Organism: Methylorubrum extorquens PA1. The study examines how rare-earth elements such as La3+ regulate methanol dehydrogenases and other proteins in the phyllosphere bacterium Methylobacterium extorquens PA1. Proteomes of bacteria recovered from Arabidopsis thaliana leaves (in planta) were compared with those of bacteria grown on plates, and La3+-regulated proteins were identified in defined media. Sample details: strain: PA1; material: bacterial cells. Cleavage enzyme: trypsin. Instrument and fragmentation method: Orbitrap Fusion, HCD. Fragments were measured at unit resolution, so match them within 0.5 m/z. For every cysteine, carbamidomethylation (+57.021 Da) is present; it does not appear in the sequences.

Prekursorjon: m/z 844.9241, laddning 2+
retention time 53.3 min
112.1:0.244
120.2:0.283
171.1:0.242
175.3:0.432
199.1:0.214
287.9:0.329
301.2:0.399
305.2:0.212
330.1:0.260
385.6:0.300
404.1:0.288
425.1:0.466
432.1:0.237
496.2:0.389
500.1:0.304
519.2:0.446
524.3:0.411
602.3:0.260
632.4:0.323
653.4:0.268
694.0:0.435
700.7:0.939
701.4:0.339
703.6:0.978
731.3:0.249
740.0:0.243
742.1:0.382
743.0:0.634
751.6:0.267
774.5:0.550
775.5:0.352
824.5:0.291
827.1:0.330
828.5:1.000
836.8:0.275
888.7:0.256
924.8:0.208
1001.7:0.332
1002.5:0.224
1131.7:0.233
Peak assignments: 171.1 = b2-H2O, 175.3 = y1, 432.1 = y3, 519.2 = y4, 632.4 = y5, 700.7 = y13++, 703.6 = y6, 774.5 = y7, 775.5 = y7 13C, 1001.7 = y9, 1002.5 = y9 13C
Putative peptide: STTPTAENLAALSQER, 99%
Precursor error: -2.4 ppm | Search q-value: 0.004 | Neutral mass: 1687.834 Da | Order taken from the database: S1-T3, P4-E7, N8-L9, Q14-E15